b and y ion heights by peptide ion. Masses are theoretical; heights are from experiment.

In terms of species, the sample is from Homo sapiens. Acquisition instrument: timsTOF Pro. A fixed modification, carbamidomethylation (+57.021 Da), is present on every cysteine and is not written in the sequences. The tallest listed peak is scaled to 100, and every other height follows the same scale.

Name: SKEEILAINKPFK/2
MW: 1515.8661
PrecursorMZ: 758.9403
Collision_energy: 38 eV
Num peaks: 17
294.181 44 y(2)+
345.177 25 b(3)+
391.234 73 y(3)+
474.219 53 b(4)+
519.329 39 y(4)+
587.304 52 b(5)+
633.372 39 y(5)+
700.388 72 b(6)+
746.456 33 y(6)+
771.425 32 b(7)+
817.493 100 y(7)+
884.509 22 b(8)+
930.577 51 y(8)+
998.552 10 b(9)+
1043.661 34 y(9)+
1172.704 8 y(10)+
1301.746 9 y(11)+

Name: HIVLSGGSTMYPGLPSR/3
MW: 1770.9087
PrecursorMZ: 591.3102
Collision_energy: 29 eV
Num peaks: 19
313.685 27 y(6)++
350.219 20 b(3)+
359.204 17 y(3)+
376.208 27 b(8)++
463.303 26 b(4)+
472.288 8 y(4)+
529.309 23 y(5)+
550.335 16 b(5)+
607.356 17 b(6)+
622.311 16 b(12)++
626.362 100 y(6)+
664.378 11 b(7)+
751.410 29 b(8)+
789.425 39 y(7)+
852.457 42 b(9)+
920.466 16 y(8)+
983.498 37 b(10)+
1021.514 13 y(9)+
1146.561 17 b(11)+

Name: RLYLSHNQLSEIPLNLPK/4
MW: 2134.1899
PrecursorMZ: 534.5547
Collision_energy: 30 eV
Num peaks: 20
244.166 34 y(2)+
341.218 53 y(6)++
357.250 23 y(3)+
385.719 44 b(6)++
433.256 19 b(3)+
442.741 100 b(7)++
471.293 36 y(4)+
506.770 66 b(8)++
546.340 49 b(4)+
563.312 36 b(9)++
584.377 23 y(5)+
606.828 46 b(10)++
633.372 63 b(5)+
671.349 41 b(11)++
681.429 67 y(6)+
751.920 46 y(13)++
770.431 34 b(6)+
884.474 35 b(7)+
1012.532 24 b(8)+
1341.691 27 b(11)+

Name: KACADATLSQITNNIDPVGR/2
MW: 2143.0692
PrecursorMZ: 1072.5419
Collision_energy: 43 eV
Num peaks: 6
543.289 93 y(5)+
884.458 100 y(8)+
918.435 34 b(9)+
1226.649 58 y(11)+
1313.681 91 y(12)+
1488.711 56 b(14)+

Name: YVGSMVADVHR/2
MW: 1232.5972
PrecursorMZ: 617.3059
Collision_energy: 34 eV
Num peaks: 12
263.139 26 b(2)+
312.178 15 y(2)+
320.160 26 b(3)+
407.193 19 b(4)+
411.246 17 y(3)+
526.273 23 y(4)+
597.310 46 y(5)+
696.379 63 y(6)+
827.419 42 y(7)+
914.451 19 y(8)+
971.473 100 y(9)+
1070.541 12 y(10)+

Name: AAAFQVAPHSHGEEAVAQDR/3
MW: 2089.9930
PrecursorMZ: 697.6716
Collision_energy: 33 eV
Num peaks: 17
361.187 54 b(4)+
418.204 82 y(3)+
559.281 82 b(11)++
588.310 73 y(5)+
588.314 61 b(6)+
668.305 100 y(12)++
716.832 52 y(13)++
716.834 43 b(14)++
752.350 89 y(14)++
752.352 57 b(15)++
788.390 43 y(7)+
801.885 36 y(15)++
801.887 79 b(16)++
917.432 64 y(8)+
974.454 33 y(9)+
974.967 58 y(18)++
1198.545 23 y(11)+

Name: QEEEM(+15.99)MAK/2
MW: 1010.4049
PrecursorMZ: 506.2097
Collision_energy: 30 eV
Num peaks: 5
387.151 95 b(3)+
496.226 82 y(4)+
625.268 100 y(5)+
754.311 82 y(6)+
883.354 64 y(7)+

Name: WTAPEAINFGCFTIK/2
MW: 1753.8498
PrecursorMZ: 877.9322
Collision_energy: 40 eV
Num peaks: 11
585.267 100 b(5)+
656.304 71 b(6)+
725.365 90 y(6)+
769.388 49 b(7)+
872.433 74 y(7)+
883.431 66 b(8)+
986.476 66 y(8)+
1170.598 73 y(10)+
1299.640 60 y(11)+
1396.693 34 y(12)+
1467.730 86 y(13)+

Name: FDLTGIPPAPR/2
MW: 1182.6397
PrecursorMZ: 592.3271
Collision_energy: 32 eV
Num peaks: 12
272.172 37 y(2)+
376.187 20 b(3)+
440.262 21 y(4)+
477.234 39 b(4)+
534.256 36 b(5)+
537.314 100 y(5)+
647.340 22 b(6)+
650.398 35 y(6)+
707.420 51 y(7)+
808.468 26 y(8)+
921.552 33 y(9)+
1036.579 12 y(10)+

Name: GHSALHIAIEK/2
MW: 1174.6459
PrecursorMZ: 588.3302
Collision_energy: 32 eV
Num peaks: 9
389.239 67 y(3)+
460.277 95 y(4)+
466.241 67 b(5)+
573.361 48 y(5)+
603.300 100 b(6)+
716.384 68 b(7)+
823.504 77 y(7)+
894.541 72 y(8)+
981.573 76 y(9)+

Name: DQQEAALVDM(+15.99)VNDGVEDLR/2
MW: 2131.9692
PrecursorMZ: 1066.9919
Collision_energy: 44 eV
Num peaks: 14
244.093 32 b(2)+
403.230 48 y(3)+
532.273 28 y(4)+
631.341 24 y(5)+
643.268 36 b(6)+
688.362 28 y(6)+
756.352 68 b(7)+
855.421 100 b(8)+
917.432 47 y(8)+
1016.501 43 y(9)+
1163.536 34 y(10)+
1216.551 57 b(11)+
1278.563 27 y(11)+
1377.631 49 y(12)+

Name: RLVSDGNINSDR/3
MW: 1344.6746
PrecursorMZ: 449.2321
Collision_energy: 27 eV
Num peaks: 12
369.261 28 b(3)+
377.178 33 y(3)+
428.238 50 b(8)++
456.293 43 b(4)+
491.221 100 y(4)+
571.320 43 b(5)+
604.305 19 y(5)+
628.341 27 b(6)+
718.348 13 y(6)+
742.384 90 b(7)+
775.369 36 y(7)+
890.396 12 y(8)+